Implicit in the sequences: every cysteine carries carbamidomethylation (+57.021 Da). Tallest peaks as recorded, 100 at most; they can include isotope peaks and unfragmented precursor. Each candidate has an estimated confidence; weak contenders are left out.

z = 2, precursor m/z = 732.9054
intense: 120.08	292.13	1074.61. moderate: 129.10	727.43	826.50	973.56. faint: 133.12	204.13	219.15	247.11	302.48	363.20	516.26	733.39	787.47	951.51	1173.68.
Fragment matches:
m/z 120.08: immonium F
m/z 129.10: y1-H2O
m/z 204.13: y2
m/z 292.13: b3
m/z 727.43: y7
m/z 826.50: y8
m/z 951.51: b9
m/z 973.56: y9
m/z 1074.61: y10
m/z 1173.68: y11
Best candidate: SGFVTFVGRPNVGK
Match probability: 99%
Lower-ranked matches: none close
Modified residues: none | Elemental formula: C67H105N19O18 | Theoretical neutral mass: 1463.7885 Da | Precursor error: +5.3 ppm | Intensity explained: 88% | Observed mass: 1463.796 Da | Order not fixed by the main ion series: S1-F3, G8-R9, P10-V12, G13-K14

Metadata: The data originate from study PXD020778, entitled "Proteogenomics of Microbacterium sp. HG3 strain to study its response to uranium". The sample was prepared from Microbacterium sp. Digested with trypsin. Instrument used: Q Exactive HF.